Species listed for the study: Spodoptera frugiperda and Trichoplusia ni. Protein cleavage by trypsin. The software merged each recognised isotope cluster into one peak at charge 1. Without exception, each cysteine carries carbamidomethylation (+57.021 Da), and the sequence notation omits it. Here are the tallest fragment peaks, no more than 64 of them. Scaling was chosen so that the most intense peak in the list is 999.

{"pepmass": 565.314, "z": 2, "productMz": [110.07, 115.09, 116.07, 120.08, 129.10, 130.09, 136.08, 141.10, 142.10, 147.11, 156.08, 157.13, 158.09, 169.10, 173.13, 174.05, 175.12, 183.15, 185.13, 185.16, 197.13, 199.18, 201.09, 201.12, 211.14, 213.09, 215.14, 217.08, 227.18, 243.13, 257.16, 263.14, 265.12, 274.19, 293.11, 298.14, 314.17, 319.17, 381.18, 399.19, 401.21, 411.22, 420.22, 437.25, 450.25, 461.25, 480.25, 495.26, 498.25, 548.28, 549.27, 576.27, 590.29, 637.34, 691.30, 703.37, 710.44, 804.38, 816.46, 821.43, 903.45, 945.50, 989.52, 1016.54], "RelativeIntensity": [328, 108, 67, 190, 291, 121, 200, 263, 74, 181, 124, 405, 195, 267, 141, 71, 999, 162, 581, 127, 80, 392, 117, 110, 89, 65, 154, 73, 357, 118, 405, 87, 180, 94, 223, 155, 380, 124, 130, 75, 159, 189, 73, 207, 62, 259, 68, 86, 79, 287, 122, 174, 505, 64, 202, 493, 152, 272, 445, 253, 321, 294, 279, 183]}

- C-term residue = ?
  The residue is arginine (R).

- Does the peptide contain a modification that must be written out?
  Negative.

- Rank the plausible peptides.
  LAELIESQAR
Certainty: 99%

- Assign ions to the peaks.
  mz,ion
175.12,y1+
185.13,b2+
590.29,y5+
703.37,y6+
816.46,y7+
157.13,a2+
314.17,b3+
945.50,y8+
461.25,y4+
158.09,y1-NH3+
1016.54,y9+

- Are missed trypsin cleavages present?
  No, none.

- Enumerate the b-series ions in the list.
  b2 and b3.

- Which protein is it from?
  SFRICE_008686 (SFRICE_008686, A0A2H1VX41, Spodoptera frugiperda), residues 80 to 89; it is shared, with other genes numbering 1.